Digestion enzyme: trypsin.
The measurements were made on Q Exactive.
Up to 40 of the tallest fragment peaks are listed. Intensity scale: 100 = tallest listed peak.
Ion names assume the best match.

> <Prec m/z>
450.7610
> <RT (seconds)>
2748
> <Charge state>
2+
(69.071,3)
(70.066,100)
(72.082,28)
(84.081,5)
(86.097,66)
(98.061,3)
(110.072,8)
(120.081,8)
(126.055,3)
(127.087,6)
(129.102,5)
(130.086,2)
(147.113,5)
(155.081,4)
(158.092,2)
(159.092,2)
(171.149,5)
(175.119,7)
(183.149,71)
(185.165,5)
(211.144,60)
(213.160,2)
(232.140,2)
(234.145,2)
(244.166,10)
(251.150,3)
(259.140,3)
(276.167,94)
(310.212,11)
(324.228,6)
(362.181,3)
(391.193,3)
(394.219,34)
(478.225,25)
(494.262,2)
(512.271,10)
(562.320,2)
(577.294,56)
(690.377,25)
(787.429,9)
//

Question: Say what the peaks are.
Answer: 70.066 [imm. P]; 72.082 [imm. V]; 86.097 [imm. L/I]; 158.092 [y1-NH3]; 175.119 [y1]; 183.149 [a2]; 185.165 [internal LV-CO]; 211.144 [b2]; 213.160 [internal LV]; 259.140 [y2-NH3]; 276.167 [y2]; 310.212 [internal PLV]; 324.228 [b3]; 391.193 [y3]; 394.219 [y7++]; 478.225 [y4]; 512.271 [internal PLVSD]; 577.294 [y5]; 690.377 [y6]; 787.429 [y7]

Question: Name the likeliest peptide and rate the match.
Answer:
- IPLVSDTR, 99%